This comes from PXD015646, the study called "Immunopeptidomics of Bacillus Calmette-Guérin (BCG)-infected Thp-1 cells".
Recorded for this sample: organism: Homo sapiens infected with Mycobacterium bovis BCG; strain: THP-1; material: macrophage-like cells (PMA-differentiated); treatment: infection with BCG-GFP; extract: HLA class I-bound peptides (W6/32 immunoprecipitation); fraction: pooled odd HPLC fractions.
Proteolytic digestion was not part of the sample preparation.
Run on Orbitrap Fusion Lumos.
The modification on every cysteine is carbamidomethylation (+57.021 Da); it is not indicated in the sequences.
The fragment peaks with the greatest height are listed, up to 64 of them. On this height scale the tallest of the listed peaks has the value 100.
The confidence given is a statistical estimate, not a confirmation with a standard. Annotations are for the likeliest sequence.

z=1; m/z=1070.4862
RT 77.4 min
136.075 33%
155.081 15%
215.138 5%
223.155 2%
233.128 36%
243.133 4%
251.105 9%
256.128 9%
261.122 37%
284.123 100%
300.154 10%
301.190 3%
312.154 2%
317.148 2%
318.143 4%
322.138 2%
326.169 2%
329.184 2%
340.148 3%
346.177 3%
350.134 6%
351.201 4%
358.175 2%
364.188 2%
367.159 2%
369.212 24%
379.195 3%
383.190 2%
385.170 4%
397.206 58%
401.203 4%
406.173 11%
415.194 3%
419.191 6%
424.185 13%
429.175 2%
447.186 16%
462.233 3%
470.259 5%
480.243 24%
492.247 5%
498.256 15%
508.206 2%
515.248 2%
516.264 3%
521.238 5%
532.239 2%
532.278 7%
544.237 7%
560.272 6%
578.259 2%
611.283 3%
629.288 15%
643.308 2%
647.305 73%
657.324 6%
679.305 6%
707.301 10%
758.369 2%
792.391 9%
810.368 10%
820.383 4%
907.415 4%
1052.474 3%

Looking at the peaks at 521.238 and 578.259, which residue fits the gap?
Gap of 57.021 observed, consistent with residue mass 57.021 for glycine (G).

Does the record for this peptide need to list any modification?
The answer is no.

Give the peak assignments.
PGE internal: 284.123
y6: 647.305
PGEL internal: 397.206
b2: 261.122
a2: 233.128
immonium Y: 136.075
YPGE internal: 447.186
PGELT internal: 498.256
y6-H2O: 629.288
b3: 424.185
GEL internal: 300.154
y7: 810.368
b6: 707.301
y2: 251.105
a7: 792.391
PYPGE internal: 544.237
a6: 679.305
PYPGEL internal: 657.324
b4: 521.238
b7: 820.383
y8: 907.415
GELT internal: 401.203
YPG internal: 318.143
y3-H2O: 346.177
parent-H2O: 1052.474
PYPG internal: 415.194
PYP internal: 358.175
y5-H2O: 532.239
b5: 578.259
y3: 364.188

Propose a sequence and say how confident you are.
YPYPGELTM (confident, 99%)